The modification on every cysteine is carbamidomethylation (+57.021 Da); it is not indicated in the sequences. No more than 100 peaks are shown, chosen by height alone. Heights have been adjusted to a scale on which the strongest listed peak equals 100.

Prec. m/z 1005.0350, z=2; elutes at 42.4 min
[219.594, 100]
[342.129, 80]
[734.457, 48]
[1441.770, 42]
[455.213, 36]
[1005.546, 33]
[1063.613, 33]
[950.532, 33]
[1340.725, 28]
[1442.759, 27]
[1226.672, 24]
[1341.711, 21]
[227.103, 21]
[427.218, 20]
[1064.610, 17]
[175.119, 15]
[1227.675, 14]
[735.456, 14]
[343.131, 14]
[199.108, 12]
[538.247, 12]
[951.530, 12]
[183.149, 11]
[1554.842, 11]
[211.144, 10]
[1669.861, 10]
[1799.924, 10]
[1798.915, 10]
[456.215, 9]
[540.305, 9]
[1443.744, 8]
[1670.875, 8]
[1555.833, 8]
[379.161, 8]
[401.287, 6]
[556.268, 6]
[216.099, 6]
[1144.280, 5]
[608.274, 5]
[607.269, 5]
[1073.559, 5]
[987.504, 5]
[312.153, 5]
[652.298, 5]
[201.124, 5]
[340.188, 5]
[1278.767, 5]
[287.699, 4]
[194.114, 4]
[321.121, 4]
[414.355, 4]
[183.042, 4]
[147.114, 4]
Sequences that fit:
1. IPEDITNYITDSFVLLR | 0.99
PTMs: none; Matched intensity: 67%; Backbone bonds with an ion: 11 of 16; Taxon: Plasmodium falciparum; Precursor neutral mass: 2008.055 Da
Ions assigned: 175.119 [y1], 401.287 [y3], 734.457 [y6], 950.532 [y8], 1063.613 [y9], 1226.672 [y10], 1340.725 [y11], 1441.770 [y12], 1554.842 [y13], 1669.861 [y14], 1798.915 [y15], 211.144 [b2], 340.188 [b3], 455.213 [b4], 183.149 [a2], 427.218 [a4], 199.108 [internal PE-CO], 216.099 [internal TN], 227.103 [internal PE], 342.129 [internal PED], 379.161 [internal TNY], 343.131 [internal PED iso1], 456.215 [b4 iso1], 735.456 [y6 iso1], 951.530 [y8 iso1], 1064.610 [y9 iso1], 1227.675 [y10 iso1], 1555.833 [y13 iso1], 1670.875 [y14 iso1], 1799.924 [y15 iso1]

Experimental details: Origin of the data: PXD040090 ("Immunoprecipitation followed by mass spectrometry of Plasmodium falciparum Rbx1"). Taxon: Plasmodium falciparum 3D7. Experimental condition: genotype: episomal PfRbx1-myc expression; treatment: Myc-Trap immunoprecipitation; extract: anti-Myc immunoprecipitate eluate. The peptides result from digestion with trypsin. Instrument: Q Exactive HF; fragmentation: HCD.